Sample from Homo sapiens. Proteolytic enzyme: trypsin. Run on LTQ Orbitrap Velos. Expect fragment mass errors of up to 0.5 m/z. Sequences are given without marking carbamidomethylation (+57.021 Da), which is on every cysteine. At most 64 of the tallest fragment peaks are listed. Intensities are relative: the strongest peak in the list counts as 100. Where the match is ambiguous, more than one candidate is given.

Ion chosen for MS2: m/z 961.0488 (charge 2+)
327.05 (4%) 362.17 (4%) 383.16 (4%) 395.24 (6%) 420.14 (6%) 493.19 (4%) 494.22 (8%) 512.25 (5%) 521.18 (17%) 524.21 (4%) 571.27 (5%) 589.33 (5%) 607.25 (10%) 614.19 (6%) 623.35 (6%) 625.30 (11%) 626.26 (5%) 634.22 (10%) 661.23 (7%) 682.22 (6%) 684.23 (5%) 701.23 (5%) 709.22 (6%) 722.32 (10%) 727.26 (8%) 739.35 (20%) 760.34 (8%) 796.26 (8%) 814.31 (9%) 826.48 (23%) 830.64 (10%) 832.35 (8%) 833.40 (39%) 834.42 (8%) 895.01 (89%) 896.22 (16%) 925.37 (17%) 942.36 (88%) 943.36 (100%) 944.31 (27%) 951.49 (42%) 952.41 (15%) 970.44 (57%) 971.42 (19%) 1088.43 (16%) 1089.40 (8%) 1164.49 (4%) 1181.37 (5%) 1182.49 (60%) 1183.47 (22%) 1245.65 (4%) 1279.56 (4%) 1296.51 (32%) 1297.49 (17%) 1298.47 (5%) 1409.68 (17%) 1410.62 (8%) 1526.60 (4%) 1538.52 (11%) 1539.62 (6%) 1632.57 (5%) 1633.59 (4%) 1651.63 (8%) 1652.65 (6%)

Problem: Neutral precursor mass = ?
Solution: Mass (neutral) 1920.083 Da, computed as (m/z − 1.00728) × 2.

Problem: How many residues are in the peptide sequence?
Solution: A total of 16 residues.

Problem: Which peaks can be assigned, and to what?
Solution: 383.16: b3; 395.24: y3; 494.22: b4-H2O; 512.25: b4; 524.21: y4; 607.25: b5-H2O; 623.35: y5; 625.30: b5; 626.26: b5 isotope; 722.32: b6-NH3; 739.35: b6; 814.31: b14++; 826.48: y14++; 833.40: y7; 834.42: y7 isotope; 895.01: y15++; 951.49: b8; 952.41: b8 isotope; 970.44: y8; 971.42: y8 isotope; 1088.43: b9; 1089.40: b9 isotope; 1164.49: y10-H2O; 1182.49: y10; 1183.47: y10 isotope; 1279.56: y11-NH3; 1296.51: y11; 1297.49: y11 isotope; 1409.68: y12; 1410.62: y12 isotope; 1526.60: b13; 1538.52: y13; 1539.62: y13 isotope

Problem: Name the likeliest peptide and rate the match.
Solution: K[Label:2H(4)]HLEINPDHPIVETLR[Label:13C(6)]
Confidence: almost certain
Competing matches: none

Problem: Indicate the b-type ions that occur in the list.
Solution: b3, b4, b5, b6, b8, b9, b13 and b14.